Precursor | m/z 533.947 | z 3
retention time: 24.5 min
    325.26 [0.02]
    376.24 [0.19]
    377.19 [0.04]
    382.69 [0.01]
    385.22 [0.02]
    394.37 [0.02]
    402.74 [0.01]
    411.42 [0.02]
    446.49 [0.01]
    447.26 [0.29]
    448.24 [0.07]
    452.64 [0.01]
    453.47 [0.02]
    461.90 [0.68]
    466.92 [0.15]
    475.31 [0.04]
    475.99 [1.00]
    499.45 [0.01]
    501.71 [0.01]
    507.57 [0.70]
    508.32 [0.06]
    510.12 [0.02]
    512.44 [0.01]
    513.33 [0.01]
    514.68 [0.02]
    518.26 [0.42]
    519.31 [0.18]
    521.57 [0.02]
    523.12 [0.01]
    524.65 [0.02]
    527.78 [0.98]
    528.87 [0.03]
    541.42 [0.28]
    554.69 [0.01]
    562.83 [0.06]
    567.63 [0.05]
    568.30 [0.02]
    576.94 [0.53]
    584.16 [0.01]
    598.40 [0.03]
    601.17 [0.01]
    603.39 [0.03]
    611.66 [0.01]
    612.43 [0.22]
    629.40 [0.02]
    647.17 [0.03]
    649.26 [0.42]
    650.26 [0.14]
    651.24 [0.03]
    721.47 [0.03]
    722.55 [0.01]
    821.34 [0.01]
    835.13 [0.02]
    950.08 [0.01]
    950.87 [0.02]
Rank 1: [TMT6plex]-FSDAWDIC[Carbamidomethyl]K[TMT6plex]
Confidence in the match: 65%
Other candidates: [TMT6plex]-SESETSTMAAK[TMT6plex] 5%
Peak labels for the first candidate: y1 +K[TMT6plex] (376.24), y3 +IC[Carbamidomethyl] (649.26), y5^2 +WD (475.99), y8^2 +SDA (612.43), y2-H2O (518.26), b2-NH3 (447.26), precursor-H2O^3 (527.78), b2-NH3 M+1 (448.24), y2-H2O M+1 (519.31)

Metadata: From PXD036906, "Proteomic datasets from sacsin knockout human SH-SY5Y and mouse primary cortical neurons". The sample material stems from Mus musculus. The peptides result from digestion with trypsin. Fragmentation: CID. MS2 resolution: low (0.5 m/z tolerance).